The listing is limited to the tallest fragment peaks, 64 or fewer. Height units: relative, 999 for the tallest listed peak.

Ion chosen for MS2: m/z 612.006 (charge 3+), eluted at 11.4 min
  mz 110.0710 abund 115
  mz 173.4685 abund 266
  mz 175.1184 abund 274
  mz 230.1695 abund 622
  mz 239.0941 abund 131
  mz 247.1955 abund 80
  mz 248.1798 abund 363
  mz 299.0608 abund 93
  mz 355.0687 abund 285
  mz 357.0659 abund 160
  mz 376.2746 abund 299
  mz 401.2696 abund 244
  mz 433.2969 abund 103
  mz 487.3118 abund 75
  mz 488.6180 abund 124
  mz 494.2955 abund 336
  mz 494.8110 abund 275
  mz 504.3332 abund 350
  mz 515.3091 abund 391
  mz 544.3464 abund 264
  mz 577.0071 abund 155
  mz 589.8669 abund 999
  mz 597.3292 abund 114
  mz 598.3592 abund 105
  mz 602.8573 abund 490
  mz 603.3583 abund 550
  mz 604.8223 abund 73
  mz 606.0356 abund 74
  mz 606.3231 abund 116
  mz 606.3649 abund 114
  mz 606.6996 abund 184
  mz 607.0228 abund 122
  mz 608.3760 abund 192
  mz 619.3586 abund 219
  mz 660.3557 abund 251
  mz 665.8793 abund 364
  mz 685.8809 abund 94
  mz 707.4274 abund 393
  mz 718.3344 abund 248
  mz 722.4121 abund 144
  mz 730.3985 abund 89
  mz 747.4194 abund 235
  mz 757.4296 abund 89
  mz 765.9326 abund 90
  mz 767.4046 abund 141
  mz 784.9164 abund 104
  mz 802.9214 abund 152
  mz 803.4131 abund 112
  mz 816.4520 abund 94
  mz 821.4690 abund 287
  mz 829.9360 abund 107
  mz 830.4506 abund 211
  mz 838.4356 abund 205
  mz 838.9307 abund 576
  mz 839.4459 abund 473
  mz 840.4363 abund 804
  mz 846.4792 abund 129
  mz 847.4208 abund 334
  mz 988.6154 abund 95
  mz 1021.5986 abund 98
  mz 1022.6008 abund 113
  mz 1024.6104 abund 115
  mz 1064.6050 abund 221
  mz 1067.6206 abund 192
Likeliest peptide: [+229.1629]-AVDK[+229.1629]DGTGQLSER
P(correct): 99%
Modified residues: a TMT 6/10/11-plex tag on the N-terminus and a TMT 6/10/11-plex tag on K4
Chemical formula: C71[13C]8H134N20[15N]2O27
Monoisotopic mass: 1832.9998 Da
Backbone bonds with an ion: 7 of 12
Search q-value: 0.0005
Measured neutral mass: 1832.996 Da
Residues the ladder does not order: V2-D3, K4-D5, G6-Q9
Peak labels:
| m/z | ion |
|---|---|
| 175.1184 | y_1 |
| 230.1695 | tag ion |
| 487.3118 | a_3 |
| 494.2955 | b_5²⁺ |
| 515.3091 | b_3 |
| 606.3231 | parent-NH3³⁺ |
| 660.3557 | y_10²⁺ |
| 665.8793 | b_9²⁺ |
| 722.4121 | b_10²⁺ |
| 765.9326 | b_11²⁺ |
| 767.4046 | y_12²⁺ |
| 830.4506 | b_12²⁺ |
| 847.4208 | y_8 |

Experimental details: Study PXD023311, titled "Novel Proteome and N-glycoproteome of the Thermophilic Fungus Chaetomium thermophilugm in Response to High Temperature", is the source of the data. Biological source: Thermochaetoides thermophila. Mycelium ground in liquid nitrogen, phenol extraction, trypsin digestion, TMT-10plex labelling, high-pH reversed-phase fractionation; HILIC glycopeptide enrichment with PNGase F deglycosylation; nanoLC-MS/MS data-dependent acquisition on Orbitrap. Sample conditions: strain: CGMCC 3.17990; material: mycelium; medium: CCM medium; time: 3 days growth; temperature: 30, 50 and 55 °C mixed in one TMT set; fraction: 11. The digestion used trypsin. MS instrument: Q Exactive Plus | fragmentation: HCD.